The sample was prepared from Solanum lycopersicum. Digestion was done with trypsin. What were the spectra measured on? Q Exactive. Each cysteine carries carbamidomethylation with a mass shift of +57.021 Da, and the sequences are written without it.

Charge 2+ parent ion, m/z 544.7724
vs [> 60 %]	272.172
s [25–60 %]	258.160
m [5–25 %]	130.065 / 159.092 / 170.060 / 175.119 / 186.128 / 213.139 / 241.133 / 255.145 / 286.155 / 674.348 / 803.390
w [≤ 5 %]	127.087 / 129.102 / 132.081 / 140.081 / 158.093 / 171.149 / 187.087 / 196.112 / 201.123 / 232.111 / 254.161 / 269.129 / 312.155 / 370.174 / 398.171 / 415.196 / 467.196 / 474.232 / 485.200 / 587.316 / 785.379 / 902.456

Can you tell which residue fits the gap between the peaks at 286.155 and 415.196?
The spacing comes out at 129.041. That corresponds to glutamate (E), residue mass 129.043.

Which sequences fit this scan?
WVESLSDPR - near certain, 99%

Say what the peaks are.
  158.093 y1-NH3
  159.092 imm W
  175.119 y1
  201.123 internal SL
  254.161 y2-H2O
  255.145 y2-NH3
  258.160 a2
  272.172 y2
  286.155 b2
  370.174 y3-NH3
  415.196 b3
  474.232 y4
  587.316 y5
  674.348 y6
  785.379 y7-H2O
  803.390 y7
  902.456 y8

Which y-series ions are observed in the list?
y1, y2, y4, y5, y6, y7 and y8.